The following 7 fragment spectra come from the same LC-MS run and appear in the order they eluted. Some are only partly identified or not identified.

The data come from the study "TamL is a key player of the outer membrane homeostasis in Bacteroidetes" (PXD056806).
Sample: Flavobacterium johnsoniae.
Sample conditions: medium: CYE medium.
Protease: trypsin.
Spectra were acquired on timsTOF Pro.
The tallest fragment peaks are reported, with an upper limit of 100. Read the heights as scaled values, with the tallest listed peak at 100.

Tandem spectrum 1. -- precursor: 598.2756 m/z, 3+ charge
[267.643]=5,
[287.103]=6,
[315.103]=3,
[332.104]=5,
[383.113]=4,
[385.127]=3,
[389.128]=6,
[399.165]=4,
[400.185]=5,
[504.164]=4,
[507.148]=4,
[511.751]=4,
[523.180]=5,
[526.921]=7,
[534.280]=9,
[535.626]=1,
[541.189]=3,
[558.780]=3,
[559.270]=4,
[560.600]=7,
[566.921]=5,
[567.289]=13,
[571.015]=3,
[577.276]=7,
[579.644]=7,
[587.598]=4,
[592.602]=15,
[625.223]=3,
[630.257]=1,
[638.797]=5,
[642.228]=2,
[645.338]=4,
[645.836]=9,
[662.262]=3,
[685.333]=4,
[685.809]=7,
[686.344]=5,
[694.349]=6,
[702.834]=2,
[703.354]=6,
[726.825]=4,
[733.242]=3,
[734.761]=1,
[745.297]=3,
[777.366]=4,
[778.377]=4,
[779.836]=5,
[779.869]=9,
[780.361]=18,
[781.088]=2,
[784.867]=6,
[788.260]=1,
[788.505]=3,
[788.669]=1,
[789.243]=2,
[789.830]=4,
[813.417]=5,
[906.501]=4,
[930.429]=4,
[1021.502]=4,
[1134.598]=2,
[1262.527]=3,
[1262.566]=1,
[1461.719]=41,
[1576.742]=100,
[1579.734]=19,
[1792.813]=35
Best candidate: DTDGDGVIDKQDAC[Carbamidomethyl]RK (highly likely, 90%)
Modified residues: carbamidomethylation on C14
Precursor error: -0.4 ppm
Bonds covered: 7 of 15
Annotated peaks: 267.64 y4++, 332.10 b3, 389.13 b4, 504.16 b5, 534.28 y4, 558.78 y9-NH3++, 567.29 y9++, 592.60 parent-NH3+++, 642.23 b7-H2O, 645.34 y11++, 777.37 y6, 779.87 y14-H2O++, 780.36 y14-NH3++, 1461.72 y13, 1576.74 y14, 1792.81 parent

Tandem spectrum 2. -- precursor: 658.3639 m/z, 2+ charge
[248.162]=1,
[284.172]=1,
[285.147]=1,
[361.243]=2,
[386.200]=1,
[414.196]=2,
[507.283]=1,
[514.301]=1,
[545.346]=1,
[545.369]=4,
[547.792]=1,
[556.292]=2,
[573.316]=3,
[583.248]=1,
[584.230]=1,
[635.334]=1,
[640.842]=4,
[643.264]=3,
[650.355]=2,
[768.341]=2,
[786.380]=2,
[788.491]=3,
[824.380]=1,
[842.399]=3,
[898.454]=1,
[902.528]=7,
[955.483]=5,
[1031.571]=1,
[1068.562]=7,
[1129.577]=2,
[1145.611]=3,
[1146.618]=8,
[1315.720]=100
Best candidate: GLNENDKALITK (almost certain, 99%)
Modified residues: none
Precursor error: -0.8 ppm
Bonds covered: 9 of 11
Annotated peaks: 248.16 y2, 361.24 y3, 386.20 a4, 414.20 b4, 507.28 y9-H2O++, 545.37 y5, 573.32 y10++, 643.26 b6, 788.49 y7, 824.38 b8-H2O, 842.40 b8, 902.53 y8, 955.48 b9, 1031.57 y9, 1068.56 b10, 1145.61 y10, 1315.72 parent

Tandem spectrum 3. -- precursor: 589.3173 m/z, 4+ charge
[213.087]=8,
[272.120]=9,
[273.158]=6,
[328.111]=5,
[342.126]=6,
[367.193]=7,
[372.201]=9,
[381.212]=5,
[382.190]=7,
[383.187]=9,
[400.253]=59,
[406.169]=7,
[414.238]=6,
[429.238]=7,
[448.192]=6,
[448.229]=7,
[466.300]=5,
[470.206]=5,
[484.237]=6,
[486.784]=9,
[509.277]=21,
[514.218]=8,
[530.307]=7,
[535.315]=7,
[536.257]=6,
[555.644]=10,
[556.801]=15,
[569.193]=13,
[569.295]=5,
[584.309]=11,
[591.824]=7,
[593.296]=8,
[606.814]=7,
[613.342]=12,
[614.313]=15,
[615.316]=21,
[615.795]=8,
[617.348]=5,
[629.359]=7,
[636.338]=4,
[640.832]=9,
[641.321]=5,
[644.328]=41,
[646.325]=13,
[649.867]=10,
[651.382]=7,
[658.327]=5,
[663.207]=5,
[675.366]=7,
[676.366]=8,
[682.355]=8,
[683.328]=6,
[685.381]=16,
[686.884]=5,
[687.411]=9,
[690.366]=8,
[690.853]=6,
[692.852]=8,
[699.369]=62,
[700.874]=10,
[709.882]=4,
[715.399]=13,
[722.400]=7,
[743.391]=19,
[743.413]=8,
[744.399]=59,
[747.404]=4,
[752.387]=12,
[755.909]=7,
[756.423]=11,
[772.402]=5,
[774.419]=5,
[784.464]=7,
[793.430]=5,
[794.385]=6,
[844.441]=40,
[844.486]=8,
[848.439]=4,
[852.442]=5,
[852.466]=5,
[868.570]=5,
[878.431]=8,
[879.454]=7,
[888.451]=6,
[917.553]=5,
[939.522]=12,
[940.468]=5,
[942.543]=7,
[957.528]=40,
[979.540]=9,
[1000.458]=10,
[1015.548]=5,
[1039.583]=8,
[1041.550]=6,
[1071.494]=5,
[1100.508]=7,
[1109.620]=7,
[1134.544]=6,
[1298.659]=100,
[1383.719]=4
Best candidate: KVGSETIKGDPDAVLTVDEPVGK (highly likely, 90%)
Modified residues: none
Precursor error: +1.0 ppm
Bonds covered: 10 of 22
Annotated peaks: 213.09 int(DP), 328.11 int(DPD), 372.20 y7++, 400.25 y4, 414.24 int(IKGD), 484.24 b5-NH3, 556.80 b11++, 584.31 b6-H2O, 614.31 b12++, 640.83 b13-H2O++, 641.32 b13-NH3++, 644.33 y6, 690.37 b14-H2O++, 690.85 b14-NH3++, 699.37 b14++, 715.40 b7, 743.39 y7, 747.40 b15-NH3++, 755.91 b15++, 844.44 y8, 939.52 y9-H2O, 957.53 y9, 1015.55 b10, 1039.58 y10-NH3, 1109.62 y11-H2O, 1298.66 b13

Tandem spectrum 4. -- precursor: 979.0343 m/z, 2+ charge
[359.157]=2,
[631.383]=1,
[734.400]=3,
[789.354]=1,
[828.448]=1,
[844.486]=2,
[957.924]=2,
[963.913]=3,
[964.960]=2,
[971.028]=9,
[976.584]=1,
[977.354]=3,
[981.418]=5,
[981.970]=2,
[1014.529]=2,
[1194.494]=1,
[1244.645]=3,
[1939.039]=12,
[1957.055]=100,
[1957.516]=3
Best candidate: EAASILKDANLEAENIKK (about even, 60%)
Annotated peaks: 359.16 b4, 631.38 y5, 734.40 y13-H2O++, 828.45 b8, 1244.65 y11, 1957.06 parent

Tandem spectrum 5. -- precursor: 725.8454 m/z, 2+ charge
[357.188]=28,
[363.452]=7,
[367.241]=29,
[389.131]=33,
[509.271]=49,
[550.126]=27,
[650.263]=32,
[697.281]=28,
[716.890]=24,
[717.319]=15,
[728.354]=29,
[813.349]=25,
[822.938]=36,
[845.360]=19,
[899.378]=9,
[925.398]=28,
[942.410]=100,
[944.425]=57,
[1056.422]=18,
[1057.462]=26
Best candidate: [Gln->pyro-Glu]-QVALNPQYDYEK (highly likely, 90%)
Modified residues: cyclisation to pyroglutamate on the N-terminus
Precursor error: -0.9 ppm
Bonds covered: 3 of 11
Annotated peaks: 509.27 b5, 717.32 y5, 845.36 y6, 925.40 y7-NH3, 942.41 y7

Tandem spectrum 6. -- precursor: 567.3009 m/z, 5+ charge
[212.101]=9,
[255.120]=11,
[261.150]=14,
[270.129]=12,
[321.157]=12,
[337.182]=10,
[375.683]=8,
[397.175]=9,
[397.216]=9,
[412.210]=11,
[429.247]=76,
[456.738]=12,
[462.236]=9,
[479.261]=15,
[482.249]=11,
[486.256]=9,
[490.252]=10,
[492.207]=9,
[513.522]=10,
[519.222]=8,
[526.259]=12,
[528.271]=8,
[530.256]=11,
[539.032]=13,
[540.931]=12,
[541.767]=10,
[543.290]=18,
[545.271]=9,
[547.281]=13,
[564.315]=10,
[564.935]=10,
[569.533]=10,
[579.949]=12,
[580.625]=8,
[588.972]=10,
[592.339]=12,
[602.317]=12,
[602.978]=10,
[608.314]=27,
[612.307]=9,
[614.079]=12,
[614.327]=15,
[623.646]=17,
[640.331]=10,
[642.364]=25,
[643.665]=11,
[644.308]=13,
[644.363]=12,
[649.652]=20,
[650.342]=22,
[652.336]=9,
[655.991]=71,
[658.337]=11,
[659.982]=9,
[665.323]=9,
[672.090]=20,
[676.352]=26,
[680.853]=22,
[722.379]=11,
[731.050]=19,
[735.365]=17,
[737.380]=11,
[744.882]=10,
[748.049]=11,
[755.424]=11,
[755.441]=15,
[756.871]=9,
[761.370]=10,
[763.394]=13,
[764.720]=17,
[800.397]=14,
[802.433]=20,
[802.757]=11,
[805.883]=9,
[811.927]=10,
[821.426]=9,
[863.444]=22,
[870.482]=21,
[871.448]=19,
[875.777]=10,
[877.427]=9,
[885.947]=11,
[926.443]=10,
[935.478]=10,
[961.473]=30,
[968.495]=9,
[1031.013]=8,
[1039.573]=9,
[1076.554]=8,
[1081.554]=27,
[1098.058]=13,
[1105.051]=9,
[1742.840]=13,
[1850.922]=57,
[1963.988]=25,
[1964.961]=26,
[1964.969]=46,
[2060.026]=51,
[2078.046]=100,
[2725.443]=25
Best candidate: IPNGPIADKWTNYKDHINLVNPANK (highly likely, 90%)
Modified residues: none
Precursor error: -1.3 ppm
Bonds covered: 8 of 24
Annotated peaks: 429.25 y4, 462.24 b5-NH3, 479.26 b5, 526.26 y5-NH3, 543.29 y5, 592.34 b6, 642.36 y6, 731.05 b19+++, 755.44 y7, 811.93 y14-NH3++, 1031.01 b18-NH3++, 1076.55 y18-H2O++, 1850.92 b16, 1963.99 b17, 2060.03 b18-H2O, 2078.05 b18

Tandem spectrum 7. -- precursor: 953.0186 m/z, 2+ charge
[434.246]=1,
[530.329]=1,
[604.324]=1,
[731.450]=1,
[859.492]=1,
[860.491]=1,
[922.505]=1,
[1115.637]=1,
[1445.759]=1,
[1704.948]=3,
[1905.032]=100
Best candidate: AELFLDTQKESIILER (highly likely, 90%)
Modified residues: none
Precursor error: -1.5 ppm
Bonds covered: 4 of 15
Annotated peaks: 530.33 y4, 859.49 y7, 860.49 y7 isotope, 1115.64 y9, 1704.95 y14, 1905.03 parent